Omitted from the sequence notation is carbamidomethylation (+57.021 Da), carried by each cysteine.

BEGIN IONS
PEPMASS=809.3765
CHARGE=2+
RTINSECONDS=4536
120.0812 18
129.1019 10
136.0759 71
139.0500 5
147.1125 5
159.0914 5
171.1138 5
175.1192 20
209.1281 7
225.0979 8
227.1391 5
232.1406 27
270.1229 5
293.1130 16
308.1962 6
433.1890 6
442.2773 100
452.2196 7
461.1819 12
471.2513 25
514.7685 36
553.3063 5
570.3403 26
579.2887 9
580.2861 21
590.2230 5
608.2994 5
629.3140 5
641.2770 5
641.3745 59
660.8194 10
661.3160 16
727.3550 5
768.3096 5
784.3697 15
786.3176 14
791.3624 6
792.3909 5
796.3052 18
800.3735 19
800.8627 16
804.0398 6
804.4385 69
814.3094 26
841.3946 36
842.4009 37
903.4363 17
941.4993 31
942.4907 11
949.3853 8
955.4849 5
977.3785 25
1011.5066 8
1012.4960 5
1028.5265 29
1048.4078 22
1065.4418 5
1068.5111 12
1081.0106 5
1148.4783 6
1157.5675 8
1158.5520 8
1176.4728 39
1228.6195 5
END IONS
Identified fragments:
| m/z | ion |
|---|---|
| 175.1192 | y1 |
| 232.1406 | y2 |
| 442.2773 | y4 |
| 570.3403 | y5 |
| 641.3745 | y6 |
| 804.4385 | y7 |
| 941.4993 | y8 |
| 471.2513 | y8++ |
| 1028.5265 | y9 |
| 514.7685 | y9++ |
| 1157.5675 | y10 |
| 579.2887 | y10++ |
| 660.8194 | y11++ |
| 461.1819 | b3 |
| 590.2230 | b4 |
| 814.3094 | b6 |
| 977.3785 | b7 |
| 1048.4078 | b8 |
| 1176.4728 | b9 |
| 553.3063 | y5-NH3 |
| 1011.5066 | y9-NH3 |
| 796.3052 | b6-H2O |
| 270.1229 | a2 |
| 433.1890 | a3 |
| 786.3176 | a6 |
| 949.3853 | a7 |
| 1148.4783 | a9 |
| 800.3735 | parent-H2O++ |
| 800.8627 | parent-NH3++ |
| 171.1138 | int(IG) |
| 225.0979 | int(SH) |
| 293.1130 | int(YE) |
| 136.0759 | immonium Y |
| 159.0914 | immonium W |
| 661.3160 | y11++ isotope |
Proposed peptide: [-17.0265]-QWYESHYAQPIGR (99%)
PTMs: cyclisation to pyroglutamate on the N-terminus; Molecular formula: C75H100N20O21; Monoisotopic mass: 1616.7372 Da; Precursor neutral mass: 1616.738 Da; Residues whose order the peaks leave open: Q1-W2, P10-I11

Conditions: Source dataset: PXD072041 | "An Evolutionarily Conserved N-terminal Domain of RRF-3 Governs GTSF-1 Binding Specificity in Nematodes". Species in the dataset: Caenorhabditis briggsae and Pristionchus pacificus. Conditions of this sample: material: whole animals (gravid adults); genotype: wild type; treatment: IgG control (rabbit IgG); time: adult; extract: immunoprecipitation. Enzyme: trypsin. Instrument and fragmentation method: Q Exactive Plus, HCD.